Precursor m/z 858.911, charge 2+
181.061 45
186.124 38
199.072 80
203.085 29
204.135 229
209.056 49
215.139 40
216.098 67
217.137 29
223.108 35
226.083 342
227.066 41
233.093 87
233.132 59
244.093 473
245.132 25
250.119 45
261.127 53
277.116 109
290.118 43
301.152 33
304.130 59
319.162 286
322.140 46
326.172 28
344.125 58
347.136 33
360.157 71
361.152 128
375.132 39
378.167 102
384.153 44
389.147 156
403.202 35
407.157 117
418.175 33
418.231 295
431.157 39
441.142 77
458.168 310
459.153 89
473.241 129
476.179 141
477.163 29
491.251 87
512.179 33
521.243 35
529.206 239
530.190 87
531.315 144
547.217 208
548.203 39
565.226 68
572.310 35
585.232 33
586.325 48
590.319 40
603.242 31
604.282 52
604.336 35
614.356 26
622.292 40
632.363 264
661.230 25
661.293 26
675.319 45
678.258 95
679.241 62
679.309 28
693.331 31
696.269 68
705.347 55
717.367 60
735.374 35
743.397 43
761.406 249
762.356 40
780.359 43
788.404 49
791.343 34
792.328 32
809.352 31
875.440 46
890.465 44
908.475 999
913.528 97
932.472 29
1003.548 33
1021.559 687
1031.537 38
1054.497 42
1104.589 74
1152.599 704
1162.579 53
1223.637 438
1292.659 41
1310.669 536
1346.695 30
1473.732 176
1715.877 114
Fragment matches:
y2-H2O	186.124
AM internal	203.085
y2	204.135
TI internal	215.139
a2	216.098
MI-CO internal	217.137
b2-H2O	226.083
b2-NH3	227.066
b2	244.093
MI internal	245.132
SAM internal	290.118
y3-H2O	301.152
YSA-H2O internal	304.130
y3	319.162
YSA internal	322.140
FET-H2O internal	360.157
FET internal	378.167
b3-H2O	389.147
SAMI internal	403.202
b3	407.157
y4	418.231
b4-H2O	476.179
b4-NH3	477.163
IFET internal	491.251
MIFE internal	521.243
y5	531.315
b5-H2O	547.217
b5-NH3	548.203
b5	565.226
y6-H2O	614.356
y6	632.363
b6-H2O	678.258
b6-NH3	679.241
b6	696.269
y7-H2O	743.397
y7	761.406
b7-H2O	791.343
b7-NH3	792.328
b7	809.352
y8-H2O	890.465
y8	908.475
y9-H2O	1003.548
y9	1021.559
y10	1152.599
y11	1223.637
y12-H2O	1292.659
y12	1310.669
y13	1473.732
Putative peptide: ENYSAMIFETIVDGK
Match confidence: very strong
Also possible: none
Molecular formula: C76H117N17O26S | Cleavages seen: 12 of 14 | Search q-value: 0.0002 | Organism: Saccharomyces cerevisiae | Observed mass: 1715.807 Da

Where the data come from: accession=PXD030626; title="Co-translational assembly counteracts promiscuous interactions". The sample was sourced from Saccharomyces cerevisiae. Recorded for this sample: material: affinity pull-down eluate. Digest: trypsin. Data were collected on Orbitrap Fusion Lumos. The peak lists were processed by MaxQuant, which moves fragments of known charge to their 1+ m/z.